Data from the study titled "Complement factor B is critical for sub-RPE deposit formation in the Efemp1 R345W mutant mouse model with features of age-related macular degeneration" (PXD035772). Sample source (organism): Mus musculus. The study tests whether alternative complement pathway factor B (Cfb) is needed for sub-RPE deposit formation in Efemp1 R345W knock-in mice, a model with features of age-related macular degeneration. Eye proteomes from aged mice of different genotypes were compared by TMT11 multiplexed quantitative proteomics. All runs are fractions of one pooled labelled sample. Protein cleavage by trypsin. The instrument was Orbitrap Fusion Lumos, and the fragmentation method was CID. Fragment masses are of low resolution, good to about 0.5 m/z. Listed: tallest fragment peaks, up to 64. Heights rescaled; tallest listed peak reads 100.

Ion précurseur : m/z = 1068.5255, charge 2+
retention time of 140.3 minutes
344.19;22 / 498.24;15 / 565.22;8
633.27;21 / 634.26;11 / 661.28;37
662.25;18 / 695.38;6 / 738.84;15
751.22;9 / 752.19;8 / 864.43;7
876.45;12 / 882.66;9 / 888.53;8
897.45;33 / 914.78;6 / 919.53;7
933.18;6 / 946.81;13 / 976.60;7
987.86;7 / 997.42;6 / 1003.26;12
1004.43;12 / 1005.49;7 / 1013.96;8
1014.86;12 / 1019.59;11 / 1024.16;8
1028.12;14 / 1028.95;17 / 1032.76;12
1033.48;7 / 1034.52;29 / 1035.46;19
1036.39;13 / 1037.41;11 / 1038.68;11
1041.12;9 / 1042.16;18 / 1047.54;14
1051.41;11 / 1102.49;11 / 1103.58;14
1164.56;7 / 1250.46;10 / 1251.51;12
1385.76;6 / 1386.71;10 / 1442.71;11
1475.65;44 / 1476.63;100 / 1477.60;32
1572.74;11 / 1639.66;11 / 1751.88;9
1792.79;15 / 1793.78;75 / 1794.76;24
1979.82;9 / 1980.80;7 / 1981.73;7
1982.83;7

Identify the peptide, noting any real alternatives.
[TMT6plex]-NPGYPQSEGLLGEC[Carbamidomethyl]MVR
Certainty: almost certain, 99%

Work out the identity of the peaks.
565.22  y4
751.22  y6
864.43  y7
1034.52  y9
1250.46  y11
1475.65  y13
738.84  y13(2+)
1792.79  y16
344.19  b1
498.24  b3
661.28  b4
1102.49  b8
1385.76  b11
1442.71  b12
633.27  a4
662.25  b4 M+1
1035.46  y9 M+1

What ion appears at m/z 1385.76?
Ion b11 is the peak at m/z 1385.76: the first 11 residues (NPGYPQSEGLL), charge 1+.

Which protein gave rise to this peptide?
Endophilin-A2 (Sh3gl1, Q62419), residues 83 to 99.